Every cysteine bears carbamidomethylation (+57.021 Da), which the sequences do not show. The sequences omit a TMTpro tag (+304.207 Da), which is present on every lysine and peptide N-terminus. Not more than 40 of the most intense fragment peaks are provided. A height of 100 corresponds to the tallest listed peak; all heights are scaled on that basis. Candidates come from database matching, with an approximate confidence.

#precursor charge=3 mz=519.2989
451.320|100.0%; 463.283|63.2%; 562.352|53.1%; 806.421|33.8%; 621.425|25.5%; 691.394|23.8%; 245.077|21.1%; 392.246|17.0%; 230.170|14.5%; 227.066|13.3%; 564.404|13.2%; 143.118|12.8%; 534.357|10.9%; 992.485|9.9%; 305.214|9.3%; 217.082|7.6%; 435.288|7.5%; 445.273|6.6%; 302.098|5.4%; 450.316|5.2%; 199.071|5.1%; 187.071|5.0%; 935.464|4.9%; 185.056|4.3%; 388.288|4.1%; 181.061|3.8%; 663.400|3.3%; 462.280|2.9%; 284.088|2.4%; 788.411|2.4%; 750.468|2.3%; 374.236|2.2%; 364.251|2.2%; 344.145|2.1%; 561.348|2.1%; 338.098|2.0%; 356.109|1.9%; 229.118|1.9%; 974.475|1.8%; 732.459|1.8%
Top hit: SAVEDEGLK 99%
PTMs: only the fixed ones
Elemental formula: C55[13C]14H116N12[15N]4O23
Calculated monoisotopic mass: 1554.8750 Da
Precursor mass error: -0.1 ppm
Share of listed intensity explained: 88%
Cleavages seen: 8 of 8
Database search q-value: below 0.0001
From protein: Heat shock 70 kDa protein 1A (HSPA1A, P0DMV8)
Protein positions: 551-559
Precursor neutral mass: 1554.875 Da
Residues the ladder does not order: none
Fragment ions: [(451.320, "y1"), (564.404, "y2"), (621.425, "y3"), (750.468, "y4"), (392.246, "b1"), (463.283, "b2"), (562.352, "b3"), (691.394, "b4"), (806.421, "b5"), (935.464, "b6"), (992.485, "b7"), (732.459, "y4-H2O"), (445.273, "b2-H2O"), (788.411, "b5-H2O"), (974.475, "b7-H2O"), (364.251, "a1"), (435.288, "a2"), (534.357, "a3"), (663.400, "a4"), (187.071, "internal EG"), (217.082, "internal ED-CO"), (227.066, "internal ED-H2O"), (229.118, "internal VE"), (245.077, "internal ED"), (284.088, "internal DEG-H2O"), (302.098, "internal DEG"), (344.145, "internal VED"), (305.214, "tag ion")]

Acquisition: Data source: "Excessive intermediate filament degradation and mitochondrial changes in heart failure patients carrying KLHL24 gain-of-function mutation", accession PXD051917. Taxon: Homo sapiens. The protease here was trypsin. The mass spectrometer used was Orbitrap Exploris 480, with HCD as the fragmentation method.